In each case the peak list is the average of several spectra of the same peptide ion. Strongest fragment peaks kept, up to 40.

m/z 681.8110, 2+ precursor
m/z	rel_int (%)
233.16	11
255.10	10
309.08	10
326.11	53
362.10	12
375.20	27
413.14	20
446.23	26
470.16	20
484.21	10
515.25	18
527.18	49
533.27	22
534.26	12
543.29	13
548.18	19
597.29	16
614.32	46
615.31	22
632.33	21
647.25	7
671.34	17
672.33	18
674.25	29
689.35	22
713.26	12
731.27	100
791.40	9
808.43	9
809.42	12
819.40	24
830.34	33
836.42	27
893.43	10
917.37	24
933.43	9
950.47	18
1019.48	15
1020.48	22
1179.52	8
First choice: FLNASVGFGGSC(cam)F [99%]
PTMs: carbamidomethylation on C12
Elemental formula: C62H87N15O18S
Intensity explained: 86%
Cleavages seen: 9 of 12
Annotation: 233.16 (a2); 326.11 (y2); 362.10 (int. GGSC(cam)); 375.20 (b3); 413.14 (y3); 446.23 (b4); 470.16 (y4); 515.25 (b5-18); 527.18 (y5); 533.27 (b5); 614.32 (b6-18); 615.31 (b6-17); 632.33 (b6); 671.34 (b7-18); 672.33 (b7-17); 674.25 (y6); 689.35 (b7); 713.26 (y7-18); 731.27 (y7); 808.43 (a8); 819.40 (b8-17); 830.34 (y8); 836.42 (b8); 893.43 (b9); 917.37 (y9); 933.43 (b10-17); 950.47 (b10); 1019.48 (b11-18); 1020.48 (b11-17); 1179.52 (b12-18)

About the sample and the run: Species: Zea mays. Precursors were fragmented using CID.